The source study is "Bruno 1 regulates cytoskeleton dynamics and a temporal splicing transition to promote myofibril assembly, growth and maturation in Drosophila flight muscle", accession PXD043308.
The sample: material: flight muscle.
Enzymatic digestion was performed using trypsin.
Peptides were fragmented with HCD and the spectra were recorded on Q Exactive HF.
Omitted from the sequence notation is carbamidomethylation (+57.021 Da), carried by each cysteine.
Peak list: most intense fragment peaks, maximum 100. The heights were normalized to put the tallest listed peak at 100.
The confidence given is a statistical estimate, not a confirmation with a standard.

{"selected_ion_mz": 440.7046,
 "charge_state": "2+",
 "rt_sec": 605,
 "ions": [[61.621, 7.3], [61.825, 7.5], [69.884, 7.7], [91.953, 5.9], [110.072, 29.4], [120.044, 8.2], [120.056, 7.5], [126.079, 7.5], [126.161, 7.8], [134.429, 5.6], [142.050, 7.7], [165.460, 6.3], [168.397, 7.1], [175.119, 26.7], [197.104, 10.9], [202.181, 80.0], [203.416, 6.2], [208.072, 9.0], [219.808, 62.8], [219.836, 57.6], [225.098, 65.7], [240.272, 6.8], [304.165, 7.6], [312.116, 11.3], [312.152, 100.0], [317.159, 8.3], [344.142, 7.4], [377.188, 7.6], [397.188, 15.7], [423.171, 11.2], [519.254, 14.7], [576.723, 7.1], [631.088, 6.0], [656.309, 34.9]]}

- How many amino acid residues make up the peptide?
  Its length is 7 residues.

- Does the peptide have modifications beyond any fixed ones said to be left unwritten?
  No modifications to list.

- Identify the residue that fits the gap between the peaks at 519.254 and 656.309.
  The difference is 137.055, which corresponds to histidine (H), residue mass 137.059.

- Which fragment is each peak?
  {"225.098": "b2", "656.309": "y5", "110.072": "immonium H", "175.119": "y1", "397.188": "y6++", "519.254": "y4", "197.104": "a2"}

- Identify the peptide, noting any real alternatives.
  SHHQTDR
Match probability: 98%

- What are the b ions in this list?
  b2.

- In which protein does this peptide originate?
  Fasciclin-3 (Fas3, P15278), residues 213 to 219.